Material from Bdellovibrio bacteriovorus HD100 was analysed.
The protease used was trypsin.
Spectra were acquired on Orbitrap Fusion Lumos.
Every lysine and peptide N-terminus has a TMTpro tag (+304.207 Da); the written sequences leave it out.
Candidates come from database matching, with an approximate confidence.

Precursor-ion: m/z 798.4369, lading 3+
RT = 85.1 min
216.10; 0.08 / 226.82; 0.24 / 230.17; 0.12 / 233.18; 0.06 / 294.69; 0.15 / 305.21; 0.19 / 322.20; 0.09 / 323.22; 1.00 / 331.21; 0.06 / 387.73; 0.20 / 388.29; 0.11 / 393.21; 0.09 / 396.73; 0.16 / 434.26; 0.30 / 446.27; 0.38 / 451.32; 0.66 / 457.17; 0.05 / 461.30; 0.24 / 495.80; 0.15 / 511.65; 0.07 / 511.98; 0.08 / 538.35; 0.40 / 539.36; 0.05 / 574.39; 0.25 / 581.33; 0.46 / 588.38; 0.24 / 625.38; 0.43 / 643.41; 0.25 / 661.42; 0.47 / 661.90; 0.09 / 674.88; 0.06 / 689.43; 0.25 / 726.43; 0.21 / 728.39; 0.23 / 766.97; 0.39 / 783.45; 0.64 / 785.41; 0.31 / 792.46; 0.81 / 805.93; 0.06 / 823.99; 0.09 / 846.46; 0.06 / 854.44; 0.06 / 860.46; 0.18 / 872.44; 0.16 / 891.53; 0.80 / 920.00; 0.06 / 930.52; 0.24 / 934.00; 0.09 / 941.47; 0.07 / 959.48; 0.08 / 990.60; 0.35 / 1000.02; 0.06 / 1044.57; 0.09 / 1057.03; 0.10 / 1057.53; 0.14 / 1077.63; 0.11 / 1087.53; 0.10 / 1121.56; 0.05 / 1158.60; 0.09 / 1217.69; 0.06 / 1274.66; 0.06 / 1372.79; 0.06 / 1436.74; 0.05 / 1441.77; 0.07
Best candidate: GVISMVVSSANNFGTSSK
Est. probability: 99%
Modifications: only the fixed ones
Chemical formula: C91[13C]14H175N23[15N]4O33S
Calculated mass: 2392.2917 Da
Precursor mass error: -1.2 ppm
Matched intensity: 47%
Bond coverage: 15 of 17
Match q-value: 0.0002
Protein match: Methyl-accepting chemotaxis protein (mcpA, Q6MJE7)
Position in protein: 464-481
Organism: Bdellovibrio bacteriovorus
Order taken from the database: G1-V2, S9-A10
Peak annotations:
216.10; 0.08 <unknown> / 226.82; 0.24 <unknown> / 230.17; 0.12 <unknown> / 233.18; 0.06 <unknown> / 294.69; 0.15 <unknown> / 305.21; 0.19 <tag ion> / 322.20; 0.09 <unknown> / 323.22; 1.00 <unknown> / 331.21; 0.06 <unknown> / 387.73; 0.20 <unknown> / 388.29; 0.11 <unknown> / 393.21; 0.09 <unknown> / 396.73; 0.16 <unknown> / 434.26; 0.30 <unknown> / 446.27; 0.38 <unknown> / 451.32; 0.66 <y1> / 457.17; 0.05 <unknown> / 461.30; 0.24 <b2> / 495.80; 0.15 <unknown> / 511.65; 0.07 <unknown> / 511.98; 0.08 <unknown> / 538.35; 0.40 <y2> / 539.36; 0.05 <unknown> / 574.39; 0.25 <b3> / 581.33; 0.46 <unknown> / 588.38; 0.24 <unknown> / 625.38; 0.43 <y3> / 643.41; 0.25 <b4-H2O> / 661.42; 0.47 <b4> / 661.90; 0.09 <unknown> / 674.88; 0.06 <unknown> / 689.43; 0.25 <unknown> / 726.43; 0.21 <y4> / 728.39; 0.23 <unknown> / 766.97; 0.39 <unknown> / 783.45; 0.64 <y5> / 785.41; 0.31 <unknown> / 792.46; 0.81 <b5> / 805.93; 0.06 <unknown> / 823.99; 0.09 <unknown> / 846.46; 0.06 <unknown> / 854.44; 0.06 <unknown> / 860.46; 0.18 <unknown> / 872.44; 0.16 <unknown> / 891.53; 0.80 <b6> / 920.00; 0.06 <unknown> / 930.52; 0.24 <y6> / 934.00; 0.09 <unknown> / 941.47; 0.07 <unknown> / 959.48; 0.08 <unknown> / 990.60; 0.35 <b7> / 1000.02; 0.06 <unknown> / 1044.57; 0.09 <y7> / 1057.03; 0.10 <unknown> / 1057.53; 0.14 <unknown> / 1077.63; 0.11 <b8> / 1087.53; 0.10 <unknown> / 1121.56; 0.05 <unknown> / 1158.60; 0.09 <y8> / 1217.69; 0.06 <b10-H2O> / 1274.66; 0.06 <unknown> / 1372.79; 0.06 <unknown> / 1436.74; 0.05 <unknown> / 1441.77; 0.07 <unknown>